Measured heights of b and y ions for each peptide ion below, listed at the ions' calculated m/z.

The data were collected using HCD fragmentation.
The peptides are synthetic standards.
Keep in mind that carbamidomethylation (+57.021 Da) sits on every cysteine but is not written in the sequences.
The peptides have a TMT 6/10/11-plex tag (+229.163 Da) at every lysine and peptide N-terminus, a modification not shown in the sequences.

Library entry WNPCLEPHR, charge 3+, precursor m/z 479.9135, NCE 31
175.119 180 = y1+
205.119 110 = y3++
312.178 50 = y2+
406.198 10 = y6++
409.231 719 = y3+
416.250 90 = b1+
454.724 220 = y7++
530.292 999 = b2+
538.273 300 = y4+
627.345 20 = b3+
651.357 519 = y5+
787.376 180 = b4+
811.388 150 = y6+
900.460 60 = b5+
908.441 30 = y7+
1029.503 40 = b6+

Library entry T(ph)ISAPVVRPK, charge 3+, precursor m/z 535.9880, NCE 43
237.168 80 = y2++
315.218 30 = y3++
364.753 40 = y4++
376.276 280 = y1+
411.184 60 = b1+
414.287 20 = y5++
462.813 290 = y6++
473.328 999 = y2+
498.332 150 = y7++
541.848 440 = y8++
598.390 260 = y9++
629.430 30 = y3+
682.337 140 = b4+
728.498 20 = y4+
827.566 30 = y5+
924.619 310 = y6+
995.656 60 = y7+
1082.688 180 = y8+

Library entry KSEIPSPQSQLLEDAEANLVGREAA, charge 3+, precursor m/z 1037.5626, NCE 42
294.218 20 = b1++
337.734 60 = b2++
402.255 999 = b3++
446.236 50 = y4+
458.797 450 = b4++
503.257 210 = y5+
507.323 250 = b5++
550.839 450 = b6++
587.428 250 = b1+
599.366 30 = b7++
602.326 100 = y6+
663.395 270 = b8++
674.460 110 = b2+
706.911 140 = b9++
715.410 210 = y7+
770.940 120 = b10++
803.503 929 = b3+
829.453 100 = y8+
900.490 220 = y9+
916.587 480 = b4+
1013.640 30 = b5+
1029.532 110 = y10+
1100.569 360 = y11+
1215.596 150 = y12+
1325.783 10 = b8+
1344.639 130 = y13+
1412.815 10 = b9+
1457.723 100 = y14+
1570.807 40 = y15+
1785.898 10 = y17+

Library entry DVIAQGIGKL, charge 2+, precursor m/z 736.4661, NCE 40
345.197 999 = b1+
444.266 749 = b2+
489.360 100 = y2+
546.381 330 = y3+
557.350 470 = b3+
628.387 270 = b4+
659.465 70 = y4+
670.919 20 = b9++
716.487 210 = y5+
756.445 150 = b5+
813.467 160 = b6+
844.545 70 = y6+
915.582 160 = y7+
926.551 70 = b7+
983.572 30 = b8+
1028.667 50 = y8+
1127.735 20 = y9+